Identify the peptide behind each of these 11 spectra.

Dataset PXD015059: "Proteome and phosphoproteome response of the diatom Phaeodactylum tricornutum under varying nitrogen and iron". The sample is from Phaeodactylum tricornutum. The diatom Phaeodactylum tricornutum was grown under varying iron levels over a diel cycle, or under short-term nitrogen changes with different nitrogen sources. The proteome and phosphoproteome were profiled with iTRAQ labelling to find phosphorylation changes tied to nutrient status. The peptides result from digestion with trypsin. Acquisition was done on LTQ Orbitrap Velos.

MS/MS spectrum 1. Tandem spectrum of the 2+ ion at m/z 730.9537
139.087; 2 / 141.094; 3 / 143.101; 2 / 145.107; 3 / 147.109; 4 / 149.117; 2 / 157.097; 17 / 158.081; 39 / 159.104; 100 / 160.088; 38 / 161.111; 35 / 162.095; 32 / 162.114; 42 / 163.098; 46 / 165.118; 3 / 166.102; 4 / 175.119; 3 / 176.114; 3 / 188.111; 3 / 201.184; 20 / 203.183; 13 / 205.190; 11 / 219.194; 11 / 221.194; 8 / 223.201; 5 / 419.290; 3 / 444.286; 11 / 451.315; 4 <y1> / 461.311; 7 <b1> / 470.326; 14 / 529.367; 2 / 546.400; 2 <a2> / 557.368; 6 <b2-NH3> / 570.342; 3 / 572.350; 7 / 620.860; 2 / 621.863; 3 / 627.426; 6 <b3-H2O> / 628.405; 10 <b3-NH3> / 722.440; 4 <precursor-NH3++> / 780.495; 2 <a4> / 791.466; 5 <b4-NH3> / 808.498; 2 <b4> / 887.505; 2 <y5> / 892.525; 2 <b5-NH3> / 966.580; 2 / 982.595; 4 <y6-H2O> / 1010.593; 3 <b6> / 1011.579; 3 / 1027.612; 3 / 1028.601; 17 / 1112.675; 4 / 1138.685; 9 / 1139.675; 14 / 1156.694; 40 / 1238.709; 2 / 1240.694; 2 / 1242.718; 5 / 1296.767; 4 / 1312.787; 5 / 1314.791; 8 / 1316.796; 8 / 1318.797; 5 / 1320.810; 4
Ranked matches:
1. [iTRAQ8plex]-RIAYTTK[iTRAQ8plex] [0.90]
Mass error: -3.0 ppm
Matched intensity: 9%
Taxon: Phaeodactylum tricornutum

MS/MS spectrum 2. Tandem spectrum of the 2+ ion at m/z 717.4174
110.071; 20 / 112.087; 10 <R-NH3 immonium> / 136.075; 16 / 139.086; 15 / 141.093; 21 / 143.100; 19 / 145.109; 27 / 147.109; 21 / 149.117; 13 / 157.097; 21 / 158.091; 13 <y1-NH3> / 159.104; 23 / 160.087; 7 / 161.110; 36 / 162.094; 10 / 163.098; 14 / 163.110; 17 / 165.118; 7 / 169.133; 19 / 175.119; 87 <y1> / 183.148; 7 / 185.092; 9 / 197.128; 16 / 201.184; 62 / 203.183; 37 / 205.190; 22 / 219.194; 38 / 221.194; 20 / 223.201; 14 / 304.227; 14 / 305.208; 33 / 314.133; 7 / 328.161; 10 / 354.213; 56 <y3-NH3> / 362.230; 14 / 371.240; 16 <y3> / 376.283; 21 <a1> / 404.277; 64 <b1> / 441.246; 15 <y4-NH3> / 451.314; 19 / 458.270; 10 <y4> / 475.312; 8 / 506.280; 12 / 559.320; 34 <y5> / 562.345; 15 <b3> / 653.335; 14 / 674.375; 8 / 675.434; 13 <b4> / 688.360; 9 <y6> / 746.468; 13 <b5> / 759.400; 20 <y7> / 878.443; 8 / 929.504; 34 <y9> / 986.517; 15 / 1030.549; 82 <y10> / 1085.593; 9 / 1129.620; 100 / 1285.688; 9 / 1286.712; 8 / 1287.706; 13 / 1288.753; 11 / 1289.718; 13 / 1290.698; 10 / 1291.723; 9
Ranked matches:
1. [iTRAQ8plex]-VTGLAETSPVR [0.99]
Mass error: +0.7 ppm
Matched intensity: 37%
Taxon: Phaeodactylum tricornutum

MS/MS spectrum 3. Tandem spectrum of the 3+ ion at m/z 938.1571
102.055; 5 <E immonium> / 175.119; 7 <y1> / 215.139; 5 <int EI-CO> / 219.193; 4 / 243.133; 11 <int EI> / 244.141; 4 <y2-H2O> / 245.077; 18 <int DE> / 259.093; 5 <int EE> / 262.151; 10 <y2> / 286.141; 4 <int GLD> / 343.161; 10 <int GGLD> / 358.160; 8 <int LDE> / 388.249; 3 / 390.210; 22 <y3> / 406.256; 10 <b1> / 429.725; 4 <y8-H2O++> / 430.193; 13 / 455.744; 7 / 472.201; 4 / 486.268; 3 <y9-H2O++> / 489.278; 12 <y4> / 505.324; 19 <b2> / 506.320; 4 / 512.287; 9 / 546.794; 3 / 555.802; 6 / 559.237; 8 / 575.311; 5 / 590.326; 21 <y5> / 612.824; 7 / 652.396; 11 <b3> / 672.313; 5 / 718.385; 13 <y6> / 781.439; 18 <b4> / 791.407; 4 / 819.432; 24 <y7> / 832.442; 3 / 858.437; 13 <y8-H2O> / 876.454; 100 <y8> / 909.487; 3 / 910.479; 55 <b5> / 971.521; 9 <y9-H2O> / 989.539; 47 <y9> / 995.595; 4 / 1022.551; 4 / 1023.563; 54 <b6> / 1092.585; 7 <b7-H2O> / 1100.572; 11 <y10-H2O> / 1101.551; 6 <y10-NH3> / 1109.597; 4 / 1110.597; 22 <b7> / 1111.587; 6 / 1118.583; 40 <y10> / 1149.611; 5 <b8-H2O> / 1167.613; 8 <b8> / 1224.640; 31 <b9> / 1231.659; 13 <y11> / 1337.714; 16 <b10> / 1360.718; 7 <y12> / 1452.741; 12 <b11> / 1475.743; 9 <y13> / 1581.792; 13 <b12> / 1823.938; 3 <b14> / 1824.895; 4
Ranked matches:
1. [iTRAQ8plex]-TVFEEISGGLDELELGTQTVQSR [0.99]
Mass error: +1.8 ppm
Matched intensity: 87%
Taxon: Phaeodactylum tricornutum

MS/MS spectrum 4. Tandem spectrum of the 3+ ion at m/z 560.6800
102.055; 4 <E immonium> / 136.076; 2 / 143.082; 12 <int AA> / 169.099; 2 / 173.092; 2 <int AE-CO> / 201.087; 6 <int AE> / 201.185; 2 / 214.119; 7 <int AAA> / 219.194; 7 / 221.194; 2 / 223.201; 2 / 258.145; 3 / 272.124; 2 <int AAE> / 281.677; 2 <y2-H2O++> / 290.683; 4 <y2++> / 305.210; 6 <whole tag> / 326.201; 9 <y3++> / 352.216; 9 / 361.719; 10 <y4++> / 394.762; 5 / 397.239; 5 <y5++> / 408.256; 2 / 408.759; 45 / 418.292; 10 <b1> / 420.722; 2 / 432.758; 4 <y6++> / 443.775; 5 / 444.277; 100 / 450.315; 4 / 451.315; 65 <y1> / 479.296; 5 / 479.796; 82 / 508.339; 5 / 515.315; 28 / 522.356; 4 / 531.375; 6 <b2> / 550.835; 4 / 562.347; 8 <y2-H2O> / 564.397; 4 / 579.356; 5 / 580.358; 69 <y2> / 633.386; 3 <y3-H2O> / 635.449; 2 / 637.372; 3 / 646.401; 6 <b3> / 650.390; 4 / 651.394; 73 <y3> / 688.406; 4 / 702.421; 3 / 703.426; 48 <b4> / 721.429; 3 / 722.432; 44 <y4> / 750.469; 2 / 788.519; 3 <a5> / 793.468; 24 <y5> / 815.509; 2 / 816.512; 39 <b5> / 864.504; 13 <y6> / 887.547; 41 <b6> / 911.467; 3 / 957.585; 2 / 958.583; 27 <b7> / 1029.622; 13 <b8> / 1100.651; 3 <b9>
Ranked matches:
1. [iTRAQ8plex]-LIDGIAAAAEK[iTRAQ8plex] [0.99]
Mass error: +6.1 ppm
Matched intensity: 61%
Taxon: Phaeodactylum tricornutum

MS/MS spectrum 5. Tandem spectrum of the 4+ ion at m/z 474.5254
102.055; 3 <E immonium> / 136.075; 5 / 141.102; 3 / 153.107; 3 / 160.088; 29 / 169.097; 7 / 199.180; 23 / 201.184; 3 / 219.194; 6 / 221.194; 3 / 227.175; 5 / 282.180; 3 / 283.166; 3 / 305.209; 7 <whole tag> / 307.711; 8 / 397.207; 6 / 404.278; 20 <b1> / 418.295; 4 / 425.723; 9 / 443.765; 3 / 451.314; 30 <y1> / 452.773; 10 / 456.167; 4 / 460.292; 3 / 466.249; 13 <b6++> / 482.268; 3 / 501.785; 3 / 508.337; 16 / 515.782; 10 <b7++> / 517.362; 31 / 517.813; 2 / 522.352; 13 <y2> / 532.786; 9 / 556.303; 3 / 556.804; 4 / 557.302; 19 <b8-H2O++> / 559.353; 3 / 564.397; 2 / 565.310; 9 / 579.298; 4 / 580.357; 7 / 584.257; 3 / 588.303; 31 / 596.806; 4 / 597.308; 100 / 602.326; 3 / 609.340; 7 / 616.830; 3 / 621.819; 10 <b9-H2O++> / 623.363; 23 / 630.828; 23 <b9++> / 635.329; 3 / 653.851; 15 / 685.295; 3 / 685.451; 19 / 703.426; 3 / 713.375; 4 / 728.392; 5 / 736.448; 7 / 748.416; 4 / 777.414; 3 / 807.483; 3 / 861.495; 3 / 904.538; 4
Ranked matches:
1. [iTRAQ8plex]-VFGHADVTELAK[iTRAQ8plex] [0.99]
Mass error: -2.6 ppm
Matched intensity: 23%
Taxon: Phaeodactylum tricornutum

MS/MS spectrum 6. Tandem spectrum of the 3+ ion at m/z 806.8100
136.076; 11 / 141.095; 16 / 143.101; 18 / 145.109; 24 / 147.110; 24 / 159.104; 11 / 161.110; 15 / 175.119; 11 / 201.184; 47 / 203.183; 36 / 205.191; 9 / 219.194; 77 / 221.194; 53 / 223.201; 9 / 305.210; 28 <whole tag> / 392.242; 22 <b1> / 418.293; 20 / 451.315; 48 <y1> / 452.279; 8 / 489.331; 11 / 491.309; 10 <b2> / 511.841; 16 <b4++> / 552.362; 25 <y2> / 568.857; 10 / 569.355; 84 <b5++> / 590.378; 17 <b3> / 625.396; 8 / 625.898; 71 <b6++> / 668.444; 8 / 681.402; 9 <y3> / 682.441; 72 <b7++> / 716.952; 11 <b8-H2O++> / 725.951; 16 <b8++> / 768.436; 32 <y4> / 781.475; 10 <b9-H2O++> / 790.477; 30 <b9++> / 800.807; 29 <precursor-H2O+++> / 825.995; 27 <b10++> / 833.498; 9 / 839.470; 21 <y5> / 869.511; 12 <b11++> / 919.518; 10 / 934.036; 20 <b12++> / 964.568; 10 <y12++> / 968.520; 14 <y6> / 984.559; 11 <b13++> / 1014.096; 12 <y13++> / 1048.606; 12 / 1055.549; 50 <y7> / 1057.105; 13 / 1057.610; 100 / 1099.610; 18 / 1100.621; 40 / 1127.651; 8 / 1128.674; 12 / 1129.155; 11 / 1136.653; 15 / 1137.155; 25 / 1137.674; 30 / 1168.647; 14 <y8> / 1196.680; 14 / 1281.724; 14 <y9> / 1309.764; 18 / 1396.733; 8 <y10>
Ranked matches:
1. [iTRAQ8plex]-SVVK[iTRAQ8plex]DLISEASETK[iTRAQ8plex] [0.99]
Mass error: -2.6 ppm
Matched intensity: 50%
Taxon: Phaeodactylum tricornutum

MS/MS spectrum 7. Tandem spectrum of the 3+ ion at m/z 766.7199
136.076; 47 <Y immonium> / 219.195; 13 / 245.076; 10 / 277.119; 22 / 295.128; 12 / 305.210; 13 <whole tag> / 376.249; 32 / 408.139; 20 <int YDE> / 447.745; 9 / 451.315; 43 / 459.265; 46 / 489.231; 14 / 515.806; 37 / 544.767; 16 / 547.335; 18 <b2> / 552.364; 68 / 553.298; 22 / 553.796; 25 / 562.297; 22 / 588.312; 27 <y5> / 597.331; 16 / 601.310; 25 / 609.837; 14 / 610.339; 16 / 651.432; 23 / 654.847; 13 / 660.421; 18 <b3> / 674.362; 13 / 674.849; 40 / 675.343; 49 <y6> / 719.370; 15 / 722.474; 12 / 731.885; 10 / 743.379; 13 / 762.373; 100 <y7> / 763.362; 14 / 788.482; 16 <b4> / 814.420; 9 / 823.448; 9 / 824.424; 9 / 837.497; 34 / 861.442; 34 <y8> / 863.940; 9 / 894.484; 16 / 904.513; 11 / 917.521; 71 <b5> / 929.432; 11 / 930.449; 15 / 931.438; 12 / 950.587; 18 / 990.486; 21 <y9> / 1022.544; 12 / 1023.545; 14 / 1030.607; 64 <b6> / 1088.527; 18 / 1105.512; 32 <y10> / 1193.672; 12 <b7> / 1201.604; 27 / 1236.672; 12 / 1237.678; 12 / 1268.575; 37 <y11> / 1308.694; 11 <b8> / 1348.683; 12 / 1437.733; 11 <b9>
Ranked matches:
1. [iTRAQ8plex]-EILQEIYDEVSSGNEIR [0.90]
Mass error: -13.7 ppm
Matched intensity: 41%

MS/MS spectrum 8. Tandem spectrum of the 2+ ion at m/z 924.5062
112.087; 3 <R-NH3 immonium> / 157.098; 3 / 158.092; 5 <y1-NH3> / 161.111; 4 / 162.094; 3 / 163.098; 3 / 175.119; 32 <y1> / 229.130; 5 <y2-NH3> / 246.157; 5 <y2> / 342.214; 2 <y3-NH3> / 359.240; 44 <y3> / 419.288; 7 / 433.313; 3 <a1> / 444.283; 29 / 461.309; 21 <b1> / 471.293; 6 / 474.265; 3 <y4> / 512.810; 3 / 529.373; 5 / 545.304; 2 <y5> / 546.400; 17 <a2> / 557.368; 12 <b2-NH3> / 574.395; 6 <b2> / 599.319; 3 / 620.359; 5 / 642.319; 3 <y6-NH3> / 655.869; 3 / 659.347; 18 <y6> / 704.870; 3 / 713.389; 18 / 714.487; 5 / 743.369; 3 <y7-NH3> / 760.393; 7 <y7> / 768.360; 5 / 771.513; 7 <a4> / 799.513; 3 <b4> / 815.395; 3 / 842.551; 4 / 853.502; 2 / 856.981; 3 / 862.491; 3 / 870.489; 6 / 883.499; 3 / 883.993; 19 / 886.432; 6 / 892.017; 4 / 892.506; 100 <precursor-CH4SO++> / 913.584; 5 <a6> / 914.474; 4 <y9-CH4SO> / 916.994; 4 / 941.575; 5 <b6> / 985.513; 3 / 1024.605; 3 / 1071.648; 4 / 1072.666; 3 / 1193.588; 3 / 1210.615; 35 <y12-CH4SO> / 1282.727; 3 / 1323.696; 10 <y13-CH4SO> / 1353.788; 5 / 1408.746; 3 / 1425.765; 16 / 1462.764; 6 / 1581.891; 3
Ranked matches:
1. [iTRAQ8plex]-RIPQAAM[Oxidation]TNADLAR [0.99]
Mass error: -0.6 ppm
Matched intensity: 63%

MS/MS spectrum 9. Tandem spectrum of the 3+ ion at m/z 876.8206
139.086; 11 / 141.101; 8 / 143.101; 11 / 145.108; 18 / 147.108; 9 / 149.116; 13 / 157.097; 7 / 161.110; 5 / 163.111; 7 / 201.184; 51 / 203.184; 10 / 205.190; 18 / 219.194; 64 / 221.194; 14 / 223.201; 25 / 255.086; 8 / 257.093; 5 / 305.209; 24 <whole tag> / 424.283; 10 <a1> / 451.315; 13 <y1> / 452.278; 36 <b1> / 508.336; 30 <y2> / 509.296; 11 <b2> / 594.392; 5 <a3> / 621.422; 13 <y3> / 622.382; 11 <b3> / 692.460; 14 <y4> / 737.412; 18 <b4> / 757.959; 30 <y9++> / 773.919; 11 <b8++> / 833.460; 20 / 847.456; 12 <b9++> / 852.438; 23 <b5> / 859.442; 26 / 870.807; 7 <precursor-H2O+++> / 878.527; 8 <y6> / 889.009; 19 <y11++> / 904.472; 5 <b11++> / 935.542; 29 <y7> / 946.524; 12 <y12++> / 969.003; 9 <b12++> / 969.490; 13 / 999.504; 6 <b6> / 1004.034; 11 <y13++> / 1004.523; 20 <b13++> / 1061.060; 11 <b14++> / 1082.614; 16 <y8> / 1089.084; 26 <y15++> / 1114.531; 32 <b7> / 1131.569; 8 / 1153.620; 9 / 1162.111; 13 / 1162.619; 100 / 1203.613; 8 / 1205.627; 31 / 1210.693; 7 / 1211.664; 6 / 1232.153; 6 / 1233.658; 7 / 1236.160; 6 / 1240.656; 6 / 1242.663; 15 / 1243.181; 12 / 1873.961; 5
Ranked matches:
1. [iTRAQ8plex]-FGIDDFDK[iTRAQ8plex]FGGEALGK[iTRAQ8plex] [0.99]
Mass error: +1.4 ppm
Matched intensity: 45%
Taxon: Phaeodactylum tricornutum

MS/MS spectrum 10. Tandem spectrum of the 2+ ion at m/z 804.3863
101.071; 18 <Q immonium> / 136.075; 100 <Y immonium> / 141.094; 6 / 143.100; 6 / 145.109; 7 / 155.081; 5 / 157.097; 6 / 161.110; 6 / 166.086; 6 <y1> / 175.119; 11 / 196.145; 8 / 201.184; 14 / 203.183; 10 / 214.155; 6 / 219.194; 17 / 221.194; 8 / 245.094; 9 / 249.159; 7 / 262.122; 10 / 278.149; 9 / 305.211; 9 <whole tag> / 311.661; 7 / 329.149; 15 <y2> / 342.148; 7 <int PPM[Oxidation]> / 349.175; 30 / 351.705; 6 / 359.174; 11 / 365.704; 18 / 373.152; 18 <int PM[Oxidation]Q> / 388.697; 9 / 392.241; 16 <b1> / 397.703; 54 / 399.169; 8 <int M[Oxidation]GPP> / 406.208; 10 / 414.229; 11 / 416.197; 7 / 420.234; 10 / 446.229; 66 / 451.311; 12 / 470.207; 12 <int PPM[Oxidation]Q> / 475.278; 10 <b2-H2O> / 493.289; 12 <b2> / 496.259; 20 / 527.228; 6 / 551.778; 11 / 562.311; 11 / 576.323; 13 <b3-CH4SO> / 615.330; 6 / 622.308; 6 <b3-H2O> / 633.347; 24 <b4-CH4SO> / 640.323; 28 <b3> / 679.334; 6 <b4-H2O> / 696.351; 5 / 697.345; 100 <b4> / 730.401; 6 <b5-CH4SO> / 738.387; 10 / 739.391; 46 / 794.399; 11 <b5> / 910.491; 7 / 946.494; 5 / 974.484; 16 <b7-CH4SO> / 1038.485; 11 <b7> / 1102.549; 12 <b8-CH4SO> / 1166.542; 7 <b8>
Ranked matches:
1. [iTRAQ8plex]-STM[Oxidation]GPPM[Oxidation]QIYF [0.99]
Mass error: -6.1 ppm
Matched intensity: 47%
Taxon: Phaeodactylum tricornutum

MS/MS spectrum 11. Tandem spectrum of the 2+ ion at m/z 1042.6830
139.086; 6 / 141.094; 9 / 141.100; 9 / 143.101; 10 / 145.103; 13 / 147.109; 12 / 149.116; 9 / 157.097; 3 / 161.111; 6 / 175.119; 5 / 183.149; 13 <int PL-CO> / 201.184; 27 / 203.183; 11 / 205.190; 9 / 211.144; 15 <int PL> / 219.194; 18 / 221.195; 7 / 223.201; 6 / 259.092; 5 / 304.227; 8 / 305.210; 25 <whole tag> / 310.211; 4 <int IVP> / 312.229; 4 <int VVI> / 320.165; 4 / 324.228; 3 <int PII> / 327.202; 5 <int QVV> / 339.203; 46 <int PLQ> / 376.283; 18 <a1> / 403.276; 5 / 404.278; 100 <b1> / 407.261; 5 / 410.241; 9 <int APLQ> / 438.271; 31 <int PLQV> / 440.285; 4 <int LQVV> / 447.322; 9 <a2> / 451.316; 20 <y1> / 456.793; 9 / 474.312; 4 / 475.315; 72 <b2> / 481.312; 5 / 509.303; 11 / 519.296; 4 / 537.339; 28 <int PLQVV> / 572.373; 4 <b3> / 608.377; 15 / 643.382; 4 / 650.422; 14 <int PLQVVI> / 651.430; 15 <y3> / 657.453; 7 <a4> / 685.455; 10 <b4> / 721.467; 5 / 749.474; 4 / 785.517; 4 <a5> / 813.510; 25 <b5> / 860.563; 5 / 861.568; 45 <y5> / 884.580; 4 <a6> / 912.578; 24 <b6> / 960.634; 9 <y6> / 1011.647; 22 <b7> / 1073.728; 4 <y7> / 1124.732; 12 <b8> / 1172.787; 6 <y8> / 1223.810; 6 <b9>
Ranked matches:
1. [iTRAQ8plex]-VAPLQVVIVPIISK[iTRAQ8plex] [0.99]
Mass error: -3.8 ppm
Matched intensity: 71%
Taxon: Phaeodactylum tricornutum